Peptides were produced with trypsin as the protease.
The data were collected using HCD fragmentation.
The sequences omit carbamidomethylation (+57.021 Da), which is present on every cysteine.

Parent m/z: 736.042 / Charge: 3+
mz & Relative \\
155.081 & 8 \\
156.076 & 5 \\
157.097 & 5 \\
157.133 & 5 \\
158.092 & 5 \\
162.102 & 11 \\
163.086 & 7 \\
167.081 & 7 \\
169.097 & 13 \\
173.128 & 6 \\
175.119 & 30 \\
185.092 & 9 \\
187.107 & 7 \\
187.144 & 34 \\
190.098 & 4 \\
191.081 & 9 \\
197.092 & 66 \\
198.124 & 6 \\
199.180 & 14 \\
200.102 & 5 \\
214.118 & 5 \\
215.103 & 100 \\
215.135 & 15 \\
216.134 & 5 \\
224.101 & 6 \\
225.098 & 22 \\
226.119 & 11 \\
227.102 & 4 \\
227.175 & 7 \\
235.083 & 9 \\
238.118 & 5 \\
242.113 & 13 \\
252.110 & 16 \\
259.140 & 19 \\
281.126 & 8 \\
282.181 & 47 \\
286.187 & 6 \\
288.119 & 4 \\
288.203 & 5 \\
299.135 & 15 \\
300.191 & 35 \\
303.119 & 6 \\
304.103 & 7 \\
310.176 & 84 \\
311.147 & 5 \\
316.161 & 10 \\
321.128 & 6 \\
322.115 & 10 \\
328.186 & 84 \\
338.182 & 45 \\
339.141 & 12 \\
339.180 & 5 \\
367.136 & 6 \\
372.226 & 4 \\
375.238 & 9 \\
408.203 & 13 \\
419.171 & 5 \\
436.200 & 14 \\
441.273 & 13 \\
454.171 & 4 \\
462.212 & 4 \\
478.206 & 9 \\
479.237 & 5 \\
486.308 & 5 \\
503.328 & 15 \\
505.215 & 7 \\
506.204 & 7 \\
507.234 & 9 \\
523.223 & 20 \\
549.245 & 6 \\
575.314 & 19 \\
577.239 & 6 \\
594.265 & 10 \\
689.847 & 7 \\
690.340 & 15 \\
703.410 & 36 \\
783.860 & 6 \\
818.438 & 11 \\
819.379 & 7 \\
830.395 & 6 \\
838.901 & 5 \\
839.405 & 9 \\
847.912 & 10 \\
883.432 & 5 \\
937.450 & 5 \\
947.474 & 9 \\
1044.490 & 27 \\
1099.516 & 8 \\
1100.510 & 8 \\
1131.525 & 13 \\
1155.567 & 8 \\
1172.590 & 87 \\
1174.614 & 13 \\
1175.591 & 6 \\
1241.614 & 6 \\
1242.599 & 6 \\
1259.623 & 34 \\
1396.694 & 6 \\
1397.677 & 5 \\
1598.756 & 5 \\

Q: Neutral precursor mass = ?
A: First m/z − 1.00728, then × 3: 2205.104 Da.

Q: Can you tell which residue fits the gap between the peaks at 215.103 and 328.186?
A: The spacing comes out at 113.083. That corresponds to leucine or isoleucine (L/I), residue mass 113.084.

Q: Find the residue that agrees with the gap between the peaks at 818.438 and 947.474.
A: Peak-to-peak difference 129.036; matches glutamate (E), residue mass 129.043.

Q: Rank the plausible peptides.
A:
  [Acetyl]-ATLIAPSNHSPQEDAESLRK (confidence 99%)

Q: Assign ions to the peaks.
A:
m/z 157.097: int(PS-CO)
m/z 167.081: int(PS-H2O)
m/z 169.097: int(AP)
m/z 185.092: int(PS)
m/z 187.107: a2
m/z 197.092: b2-H2O
m/z 198.124: int(PQ-CO)
m/z 199.180: int(LI-CO)
m/z 215.103: b2
m/z 225.098: int(HS)
m/z 226.119: int(PQ)
m/z 227.175: int(LI)
m/z 252.110: int(NH)
m/z 281.126: int(PSN-H2O)
m/z 282.181: int(IAP)
m/z 286.187: y2-NH3
m/z 288.119: int(AES)
m/z 299.135: int(PSN)
m/z 300.191: a3
m/z 310.176: b3-H2O
m/z 321.128: int(SNH-H2O)
m/z 328.186: b3
m/z 339.141: int(SNH)
m/z 441.273: b4
m/z 486.308: y4-NH3
m/z 503.328: y4
m/z 523.223: int(PSNHS)
m/z 689.847: y12-H2O²⁺
m/z 690.340: y12-NH3²⁺
m/z 703.410: y6
m/z 818.438: y7
m/z 838.901: y15-H2O²⁺
m/z 839.405: y15-NH3²⁺
m/z 847.912: y15²⁺
m/z 883.432: y16²⁺
m/z 947.474: y8
m/z 1155.567: y10-NH3
m/z 1172.590: y10
m/z 1241.614: b12-H2O
m/z 1242.599: b12-NH3
m/z 1259.623: b12
m/z 1396.694: y12

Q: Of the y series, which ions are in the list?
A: y4, y6, y7, y8, y10, y12, y15 and y16.

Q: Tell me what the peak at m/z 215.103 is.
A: The ion at m/z 215.103 is b2, corresponding to the first 2 residues (AT), charge 1+.

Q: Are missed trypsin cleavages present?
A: Yes, 1: after R19.